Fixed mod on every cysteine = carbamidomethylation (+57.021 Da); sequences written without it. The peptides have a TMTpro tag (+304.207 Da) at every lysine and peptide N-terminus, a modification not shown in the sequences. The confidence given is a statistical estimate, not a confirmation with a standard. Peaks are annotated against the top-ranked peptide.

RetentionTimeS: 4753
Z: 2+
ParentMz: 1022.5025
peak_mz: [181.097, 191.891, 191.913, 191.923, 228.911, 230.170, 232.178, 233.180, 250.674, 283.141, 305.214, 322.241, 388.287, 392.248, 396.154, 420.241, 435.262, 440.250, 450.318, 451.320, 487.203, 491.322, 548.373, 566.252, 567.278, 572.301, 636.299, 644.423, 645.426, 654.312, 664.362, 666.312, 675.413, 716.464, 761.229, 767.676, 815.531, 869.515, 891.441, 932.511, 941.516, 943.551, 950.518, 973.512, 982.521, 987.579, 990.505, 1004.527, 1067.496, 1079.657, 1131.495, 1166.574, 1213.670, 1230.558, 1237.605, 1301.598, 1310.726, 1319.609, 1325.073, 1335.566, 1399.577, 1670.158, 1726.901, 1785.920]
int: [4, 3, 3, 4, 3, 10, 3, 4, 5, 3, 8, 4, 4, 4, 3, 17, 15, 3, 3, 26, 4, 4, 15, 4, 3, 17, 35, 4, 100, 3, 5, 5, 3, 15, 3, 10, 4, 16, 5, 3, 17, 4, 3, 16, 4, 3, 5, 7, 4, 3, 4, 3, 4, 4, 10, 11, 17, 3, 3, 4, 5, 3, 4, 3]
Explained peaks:
451.320  y1 +K
548.373  y2 +P
645.426  y3 +P
716.464  y4 +A
815.531  y5 +V
987.579  y7 +GD
1213.670  y9 +PE
1310.726  y10 +P
420.241  b1 +D
567.278  b2 +M[Oxidation]
1399.577  b10
636.299  b3-H3PO4
1131.495  b8-H3PO4
1230.558  b9-H3PO4
1301.598  b10-H3PO4
392.248  a1
973.512  prec-H3PO4(2+)
990.505  prec-CH4SO(2+)
305.214  whole tag
Proposed peptide: DM[Oxidation]S[Phospho]PPEGDVAPPK (prob. 99%)
Modifications: oxidation on M2 and phosphorylation on S3; Formula: C73[13C]14H141N16[15N]4O31PS; Bonds covered: 10 of 12; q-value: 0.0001; Protein match: Capping protein inhibiting regulator of actin like (Cracdl, E9Q3M9); Protein's organism: Mus musculus

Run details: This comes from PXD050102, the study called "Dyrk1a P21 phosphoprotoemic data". The sample is from Mus musculus. Conditions of this sample: material: whole brain; time: postnatal day 21; extract: phosphopeptide immunoaffinity enrichment. Protease for the digest: trypsin. Tandem mass spectra were obtained on Orbitrap Fusion by means of HCD fragmentation.